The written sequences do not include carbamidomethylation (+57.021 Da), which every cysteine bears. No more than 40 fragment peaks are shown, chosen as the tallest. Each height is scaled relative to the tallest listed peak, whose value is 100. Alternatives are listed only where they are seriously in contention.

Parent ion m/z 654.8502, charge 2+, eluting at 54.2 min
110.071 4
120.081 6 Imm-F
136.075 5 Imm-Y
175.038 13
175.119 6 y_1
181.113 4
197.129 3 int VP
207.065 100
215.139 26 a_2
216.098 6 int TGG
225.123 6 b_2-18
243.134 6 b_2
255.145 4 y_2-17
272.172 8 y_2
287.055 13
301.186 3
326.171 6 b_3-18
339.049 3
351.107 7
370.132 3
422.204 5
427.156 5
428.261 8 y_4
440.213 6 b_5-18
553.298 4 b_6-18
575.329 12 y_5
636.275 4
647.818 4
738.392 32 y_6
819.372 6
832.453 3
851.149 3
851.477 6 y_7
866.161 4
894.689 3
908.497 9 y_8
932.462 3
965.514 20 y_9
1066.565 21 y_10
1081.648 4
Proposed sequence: ELTGGIYFGVPR
Assignment confidence: near certain
Calculated mass: 1307.6874 Da
Explained intensity: 51%
Backbone bonds with an ion: 9 of 11
Neutral mass: 1307.686 Da
Order not shown by the fragments: E1-L2, G9-V10

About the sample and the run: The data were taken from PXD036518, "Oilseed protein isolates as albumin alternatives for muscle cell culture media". Conditions of this sample: organism: Brassica napus; material: rapeseed protein isolate; extract: alkaline extraction, acid precipitation, soluble at pH 7.2, ultrafiltration 3 kDa. Protein digestion was performed with trypsin. How were the spectra acquired? On Orbitrap Exploris 480, using HCD.